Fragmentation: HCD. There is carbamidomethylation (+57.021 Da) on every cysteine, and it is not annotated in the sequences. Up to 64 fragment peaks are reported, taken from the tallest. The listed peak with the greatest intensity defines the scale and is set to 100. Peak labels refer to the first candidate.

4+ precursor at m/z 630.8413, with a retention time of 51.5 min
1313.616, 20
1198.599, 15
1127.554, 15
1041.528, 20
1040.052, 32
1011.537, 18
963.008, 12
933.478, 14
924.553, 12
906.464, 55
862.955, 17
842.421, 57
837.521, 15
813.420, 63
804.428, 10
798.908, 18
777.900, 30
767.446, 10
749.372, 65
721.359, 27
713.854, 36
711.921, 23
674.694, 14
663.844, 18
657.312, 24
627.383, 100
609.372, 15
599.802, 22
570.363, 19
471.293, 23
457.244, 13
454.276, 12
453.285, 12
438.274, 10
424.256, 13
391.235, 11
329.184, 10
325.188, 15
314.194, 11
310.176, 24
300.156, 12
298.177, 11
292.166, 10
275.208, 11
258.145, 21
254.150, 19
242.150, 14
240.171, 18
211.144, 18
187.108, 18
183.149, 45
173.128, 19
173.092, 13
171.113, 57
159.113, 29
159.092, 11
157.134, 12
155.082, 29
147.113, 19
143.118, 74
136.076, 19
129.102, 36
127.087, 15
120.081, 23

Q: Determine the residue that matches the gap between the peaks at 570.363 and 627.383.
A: Here the gap is 57.020, a match for glycine (G) with its residue mass of 57.021.

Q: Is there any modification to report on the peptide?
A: No modification to report.

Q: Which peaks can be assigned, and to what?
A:
627.383,b7
143.118,internal AV-CO
749.372,y13²⁺
171.113,internal AV
842.421,y15²⁺
183.149,internal PI-CO
129.102,y1-H2O
713.854,y12²⁺
155.082,internal GP
159.113,internal SV-CO
310.176,y2
657.312,y11²⁺
120.081,imm. F
471.293,b5
599.802,y10²⁺
258.145,internal TVG
1313.616,y11
254.150,internal VGP
570.363,b6
147.113,y1
136.076,imm. Y
798.908,y14²⁺
187.108,internal SV
211.144,internal PI
127.087,internal GP-CO
1127.554,y9
837.521,b9
1198.599,y10
609.372,b7-H2O
242.150,internal AVA
933.478,y7
457.244,y3
173.092,internal AT
924.553,b10
300.156,internal AID
453.285,b5-H2O
298.177,internal PIS
314.194,b7²⁺
292.166,y2-H2O
804.428,y6
329.184,internal ATVG

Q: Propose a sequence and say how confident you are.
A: KAVATVGPISVAIDAGHESFLFYK, 99%

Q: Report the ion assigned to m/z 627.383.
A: mz=627.383; ion=b7; description=the first 7 residues (KAVATVG), charge 1+

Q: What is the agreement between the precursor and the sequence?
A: The deviation from the calculated m/z of 630.8429 is -2.5 ppm.